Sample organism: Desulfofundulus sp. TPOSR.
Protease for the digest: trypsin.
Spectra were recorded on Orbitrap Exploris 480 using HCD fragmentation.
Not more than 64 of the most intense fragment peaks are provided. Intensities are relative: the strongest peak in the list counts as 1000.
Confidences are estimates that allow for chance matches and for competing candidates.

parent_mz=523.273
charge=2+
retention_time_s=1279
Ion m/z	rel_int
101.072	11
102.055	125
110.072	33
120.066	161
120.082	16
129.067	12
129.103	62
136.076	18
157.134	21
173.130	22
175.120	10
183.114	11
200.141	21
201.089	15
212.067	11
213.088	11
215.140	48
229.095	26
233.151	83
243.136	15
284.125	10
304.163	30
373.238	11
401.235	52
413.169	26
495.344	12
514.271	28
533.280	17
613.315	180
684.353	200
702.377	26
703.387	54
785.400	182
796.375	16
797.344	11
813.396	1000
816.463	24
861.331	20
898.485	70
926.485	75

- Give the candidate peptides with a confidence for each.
  RLMPDAEIT
Conf.: near certain

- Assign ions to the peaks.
  y1-H2O+ (102.055), y1+ (120.066), int AE (201.089), int PD (213.088), y2-H2O+ (215.140), y2+ (233.151), int EI (243.136), int PDA (284.125), a3+ (373.238), b3+ (401.235), int PDAE (413.169), prec-H2O++ (514.271), b5+ (613.315), b6+ (684.353), a7+ (785.400), b7-NH3+ (796.375), b7+ (813.396), a8+ (898.485), b8+ (926.485)